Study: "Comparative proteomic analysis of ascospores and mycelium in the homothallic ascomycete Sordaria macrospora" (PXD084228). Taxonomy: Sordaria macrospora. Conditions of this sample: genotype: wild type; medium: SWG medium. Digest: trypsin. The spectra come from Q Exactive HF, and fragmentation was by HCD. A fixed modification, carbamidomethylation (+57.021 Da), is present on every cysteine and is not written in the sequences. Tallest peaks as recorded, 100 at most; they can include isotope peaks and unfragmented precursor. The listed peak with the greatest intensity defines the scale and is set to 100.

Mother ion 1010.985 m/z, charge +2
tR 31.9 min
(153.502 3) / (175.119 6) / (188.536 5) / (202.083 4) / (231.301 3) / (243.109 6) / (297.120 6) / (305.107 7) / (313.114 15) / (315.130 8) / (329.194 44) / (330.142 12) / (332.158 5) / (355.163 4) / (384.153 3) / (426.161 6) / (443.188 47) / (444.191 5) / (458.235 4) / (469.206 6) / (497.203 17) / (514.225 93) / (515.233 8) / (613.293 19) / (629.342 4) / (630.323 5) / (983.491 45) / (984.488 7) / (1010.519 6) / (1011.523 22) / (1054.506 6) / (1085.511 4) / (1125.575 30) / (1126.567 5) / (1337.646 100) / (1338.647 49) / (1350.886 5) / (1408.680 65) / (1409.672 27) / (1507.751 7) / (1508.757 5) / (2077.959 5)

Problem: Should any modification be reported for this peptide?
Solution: Yes, record acetylation on the N-terminus.

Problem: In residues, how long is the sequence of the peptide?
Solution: It has 21 residues.

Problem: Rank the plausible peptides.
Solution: (ac)-ASNQAVAPDAAPAGQATEPGR
ID confidence: confident, 99%
Runners-up: none

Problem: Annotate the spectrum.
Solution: 175.119 = y1, 202.083 = int SN, 243.109 = int NQ, 297.120 = b3-H2O, 315.130 = b3, 329.194 = y3, 330.142 = int SNQ, 355.163 = int APDA, 426.161 = b4-NH3, 443.188 = b4, 444.191 = b4 isotope, 458.235 = y4, 497.203 = b5-NH3, 514.225 = b5, 515.233 = b5 isotope, 613.293 = b6, 630.323 = y6, 983.491 = y10, 984.488 = y10 isotope, 1125.575 = y12, 1337.646 = y14, 1338.647 = y14 isotope, 1408.680 = y15, 1409.672 = y15 isotope, 1507.751 = y16, 1508.757 = y16 isotope

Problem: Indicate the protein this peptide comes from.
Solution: dihydroxy-acid dehydratase (SMACR_02039, A0A8S8ZSF6), residues 2 to 22.

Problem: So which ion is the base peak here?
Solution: The signal at m/z 1337.646 is annotated y14: the last 14 residues (PDAAPAGQATEPGR), charge 1+.